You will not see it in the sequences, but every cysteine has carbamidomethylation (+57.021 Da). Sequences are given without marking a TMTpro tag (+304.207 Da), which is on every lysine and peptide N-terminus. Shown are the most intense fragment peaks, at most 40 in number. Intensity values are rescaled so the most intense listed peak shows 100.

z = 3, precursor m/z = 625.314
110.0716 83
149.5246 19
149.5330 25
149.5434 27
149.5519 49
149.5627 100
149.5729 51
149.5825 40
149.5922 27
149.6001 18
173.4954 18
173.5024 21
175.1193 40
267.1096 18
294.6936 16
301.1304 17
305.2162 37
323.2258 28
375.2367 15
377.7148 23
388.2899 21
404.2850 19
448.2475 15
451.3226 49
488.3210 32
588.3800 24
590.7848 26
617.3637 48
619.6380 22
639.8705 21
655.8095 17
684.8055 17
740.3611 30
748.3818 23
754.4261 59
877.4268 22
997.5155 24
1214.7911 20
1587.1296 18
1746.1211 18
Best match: VDNDENEHQ(deam)LSLR, firm
Elemental formula: C71[13C]7H125N21[15N]2O30
Matched intensity: 39%
Bonds covered: 8 of 12
Protein match: Nucleophosmin (Npm1, Q61937)
Observed mass: 1872.920 Da
Residues whose order the peaks leave open: D2-D4, N6-E7, S11-L12
Assigned peaks: imm(H) = 110.0716; y1 = 175.1193; intact tag = 305.2162; y3 = 375.2367; y6++ = 377.7148; b1 = 404.2850; y4 = 488.3210; y5 = 617.3637; precursor-NH3+++ = 619.6380; b9-H2O++ = 684.8055; b4 = 748.3818; y6 = 754.4261; b5 = 877.4268; y8 = 997.5155

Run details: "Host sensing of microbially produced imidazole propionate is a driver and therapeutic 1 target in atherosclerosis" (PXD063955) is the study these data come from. Sample species: Mus musculus. Digestion was done with trypsin. Note that the data were acquired on Orbitrap Fusion with HCD fragmentation.